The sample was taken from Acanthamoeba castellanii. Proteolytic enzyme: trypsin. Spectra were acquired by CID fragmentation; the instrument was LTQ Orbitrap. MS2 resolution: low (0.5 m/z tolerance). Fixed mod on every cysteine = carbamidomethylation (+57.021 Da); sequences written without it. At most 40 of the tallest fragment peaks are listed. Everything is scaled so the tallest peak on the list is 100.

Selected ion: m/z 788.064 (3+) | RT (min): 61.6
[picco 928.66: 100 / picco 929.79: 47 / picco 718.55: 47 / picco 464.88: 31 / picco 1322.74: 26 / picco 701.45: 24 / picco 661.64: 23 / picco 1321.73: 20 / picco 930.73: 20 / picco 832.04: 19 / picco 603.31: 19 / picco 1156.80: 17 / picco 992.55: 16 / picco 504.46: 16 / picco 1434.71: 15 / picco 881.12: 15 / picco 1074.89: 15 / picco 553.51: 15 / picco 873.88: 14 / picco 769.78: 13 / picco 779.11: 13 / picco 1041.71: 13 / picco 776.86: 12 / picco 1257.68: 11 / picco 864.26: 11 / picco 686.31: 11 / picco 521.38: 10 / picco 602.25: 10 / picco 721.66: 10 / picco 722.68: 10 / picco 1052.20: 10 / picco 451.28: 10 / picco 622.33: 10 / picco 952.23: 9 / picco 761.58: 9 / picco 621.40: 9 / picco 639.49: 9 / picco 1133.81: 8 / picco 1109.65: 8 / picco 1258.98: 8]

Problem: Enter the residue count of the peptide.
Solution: Its length is 22 residues.

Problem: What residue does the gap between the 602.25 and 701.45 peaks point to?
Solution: Delta = 99.20; match: valine (V) (residue mass 99.07).

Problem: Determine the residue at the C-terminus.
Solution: The residue is arginine (R).

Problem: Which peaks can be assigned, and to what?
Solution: 504.46 is y4; 603.31 is y5; 718.55 is y6; 928.66 is y8; 464.88 is y8++; 1041.71 is y9; 521.38 is y9++; 1156.80 is y10; 1257.68 is y11; 686.31 is y12++; 602.25 is b7; 701.45 is b8; 992.55 is b10; 553.51 is b11++; 1321.73 is b13; 661.64 is b13++; 1434.71 is b14; 929.79 is y8 isotope

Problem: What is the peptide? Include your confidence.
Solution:
1. ATGGEDAVYQLTDLPLDVESLR | confident

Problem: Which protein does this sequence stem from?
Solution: Alanyl dipeptidyl peptidase (ACA1_286170, L8H7U8), residues 117 to 138 (shared; other genes: 1).

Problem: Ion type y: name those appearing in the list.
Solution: y4, y5, y6, y8, y9, y10, y11 and y12.

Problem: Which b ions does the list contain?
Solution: b7, b8, b10, b11, b13 and b14.